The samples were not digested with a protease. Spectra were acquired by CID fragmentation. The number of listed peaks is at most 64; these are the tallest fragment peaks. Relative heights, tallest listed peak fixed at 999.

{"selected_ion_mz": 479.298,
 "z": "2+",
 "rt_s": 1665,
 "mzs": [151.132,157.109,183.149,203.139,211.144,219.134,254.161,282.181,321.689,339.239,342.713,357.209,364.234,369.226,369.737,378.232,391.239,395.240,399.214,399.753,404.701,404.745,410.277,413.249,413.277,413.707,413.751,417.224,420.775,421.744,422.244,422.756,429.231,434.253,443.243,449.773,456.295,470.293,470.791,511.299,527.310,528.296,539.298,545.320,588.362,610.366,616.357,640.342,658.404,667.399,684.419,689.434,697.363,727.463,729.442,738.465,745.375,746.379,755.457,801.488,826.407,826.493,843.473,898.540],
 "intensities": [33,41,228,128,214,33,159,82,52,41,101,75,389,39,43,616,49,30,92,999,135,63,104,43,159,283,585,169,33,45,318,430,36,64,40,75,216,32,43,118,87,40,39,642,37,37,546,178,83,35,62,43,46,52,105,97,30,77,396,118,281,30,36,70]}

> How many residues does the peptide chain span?
Number of residues: 8.

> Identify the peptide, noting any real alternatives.
RPYKPIAL
Est. probability: 99%

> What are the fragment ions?
203.139 = y2, 254.161 = b2, 282.181 = int PIA, 321.689 = b5++, 339.239 = int KPI, 369.226 = b6-H2O++, 378.232 = b6++, 399.214 = b3-H2O, 404.745 = b7-H2O++, 410.277 = int KPIA, 413.277 = y4, 413.751 = b7++, 417.224 = b3, 470.293 = precursor-H2O++, 527.310 = b4-H2O, 528.296 = b4-NH3, 545.320 = b4, 727.463 = a6, 755.457 = b6, 801.488 = y7, 826.493 = b7

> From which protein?
Metastasis-associated protein MTA1 (MTA1, Q13330), residues 683 to 690.

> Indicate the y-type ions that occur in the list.
y2, y4 and y7.

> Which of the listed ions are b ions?
b2, b3, b4, b5, b6 and b7.

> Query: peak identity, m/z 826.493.
m/z 826.493: b7, the first 7 residues (RPYKPIA), charge 1+.